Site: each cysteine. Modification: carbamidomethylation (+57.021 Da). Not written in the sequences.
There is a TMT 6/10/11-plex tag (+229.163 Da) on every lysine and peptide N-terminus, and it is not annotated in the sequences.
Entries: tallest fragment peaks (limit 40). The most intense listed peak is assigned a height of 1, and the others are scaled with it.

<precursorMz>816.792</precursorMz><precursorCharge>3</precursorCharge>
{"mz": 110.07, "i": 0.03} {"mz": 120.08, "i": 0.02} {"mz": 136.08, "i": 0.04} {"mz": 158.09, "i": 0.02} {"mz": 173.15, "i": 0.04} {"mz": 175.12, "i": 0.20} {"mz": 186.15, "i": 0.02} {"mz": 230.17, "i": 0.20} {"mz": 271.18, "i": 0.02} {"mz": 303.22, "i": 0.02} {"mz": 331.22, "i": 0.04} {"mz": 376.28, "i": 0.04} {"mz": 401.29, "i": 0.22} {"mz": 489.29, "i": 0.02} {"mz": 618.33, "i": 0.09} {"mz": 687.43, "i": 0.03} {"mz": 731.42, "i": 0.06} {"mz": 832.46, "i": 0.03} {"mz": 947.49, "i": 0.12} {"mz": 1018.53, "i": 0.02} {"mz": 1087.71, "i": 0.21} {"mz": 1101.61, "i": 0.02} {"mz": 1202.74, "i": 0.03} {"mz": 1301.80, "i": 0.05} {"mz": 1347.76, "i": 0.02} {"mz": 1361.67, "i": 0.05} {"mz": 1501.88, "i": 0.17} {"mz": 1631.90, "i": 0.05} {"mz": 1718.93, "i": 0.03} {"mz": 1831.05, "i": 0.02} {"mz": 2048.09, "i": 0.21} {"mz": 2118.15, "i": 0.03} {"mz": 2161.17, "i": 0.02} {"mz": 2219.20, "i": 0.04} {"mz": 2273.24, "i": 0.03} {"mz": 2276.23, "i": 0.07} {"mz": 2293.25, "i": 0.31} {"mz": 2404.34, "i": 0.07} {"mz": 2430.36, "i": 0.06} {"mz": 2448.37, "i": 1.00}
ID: TGTEITDAEVDKTIDILR
Probability correct: 99%
PTMs: only the fixed ones
Elemental formula: C100[13C]8H184N24[15N]2O37
Theoretical neutral mass: 2447.3525 Da
Bond coverage: 14 of 17
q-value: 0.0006
Observed mass: 2447.354 Da
Stretches of unproven order: G2-T3, T13-D15
Peak annotations:
m/z 2448.37: p
m/z 401.29: y3
m/z 1087.71: y7
m/z 2048.09: b15
m/z 230.17: cleaved tag
m/z 175.12: y1
m/z 1501.88: y11
m/z 947.49: b7
m/z 618.33: b4
m/z 731.42: b5
m/z 1301.80: y9
m/z 1361.67: b11
m/z 331.22: b1
m/z 1718.93: b12
m/z 687.43: internal DKTI
m/z 1202.74: y8
m/z 2118.15: y17
m/z 832.46: b6
m/z 489.29: b3
m/z 2161.17: b16
m/z 1018.53: b8
m/z 271.18: y2-NH3
m/z 303.22: a1
m/z 158.09: y1-NH3
m/z 1831.05: y14

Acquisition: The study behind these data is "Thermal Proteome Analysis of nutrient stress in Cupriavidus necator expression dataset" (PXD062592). The sample was prepared from Cupriavidus necator H16. Sample details: strain: H16; material: cells. Proteolysis: trypsin. MS instrument: Q Exactive. Processing: isotope clusters collapsed and converted to charge 1; other peaks left as measured.